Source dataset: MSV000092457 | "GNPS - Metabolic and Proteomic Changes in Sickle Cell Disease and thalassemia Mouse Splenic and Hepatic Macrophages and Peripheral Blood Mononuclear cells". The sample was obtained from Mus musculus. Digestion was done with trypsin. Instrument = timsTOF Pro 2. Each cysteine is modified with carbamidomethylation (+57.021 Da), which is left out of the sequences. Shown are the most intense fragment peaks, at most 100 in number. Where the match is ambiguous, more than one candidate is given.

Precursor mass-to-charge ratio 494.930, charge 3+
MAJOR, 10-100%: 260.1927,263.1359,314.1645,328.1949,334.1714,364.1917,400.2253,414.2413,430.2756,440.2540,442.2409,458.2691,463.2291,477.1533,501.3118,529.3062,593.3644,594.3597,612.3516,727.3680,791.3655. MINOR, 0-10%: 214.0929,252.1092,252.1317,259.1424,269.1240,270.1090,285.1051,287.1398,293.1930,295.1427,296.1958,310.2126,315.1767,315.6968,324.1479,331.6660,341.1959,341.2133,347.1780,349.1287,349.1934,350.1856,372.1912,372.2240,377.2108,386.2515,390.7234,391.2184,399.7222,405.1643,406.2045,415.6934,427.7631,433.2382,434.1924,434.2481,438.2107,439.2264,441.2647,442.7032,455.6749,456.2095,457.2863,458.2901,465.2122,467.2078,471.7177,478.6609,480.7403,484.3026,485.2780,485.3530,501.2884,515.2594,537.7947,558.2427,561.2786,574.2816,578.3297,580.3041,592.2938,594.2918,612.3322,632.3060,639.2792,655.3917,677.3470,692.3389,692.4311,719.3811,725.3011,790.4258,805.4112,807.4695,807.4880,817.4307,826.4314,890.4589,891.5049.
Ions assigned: y_2 (260.19), y_5 (593.36), y_6 (692.43), y_7 (807.47), b_4 (458.27), b_5 (529.31), b_7 (791.37), y_7-17 (790.43), b_4-18 (440.25), b_7-64 (727.37), b_8-64 (826.43)
Ranked matches:
1) (fo)-KTVTAM(ox)DVVYALK [85%]
2) anything else [15%]
Elemental formula: C66H111N15O21S
Intensity explained: 28%
Bonds covered: 6 of 12
Precursor neutral mass: 1481.768 Da
Residues whose order the peaks leave open: K1-T4, V9-A11, L12-K13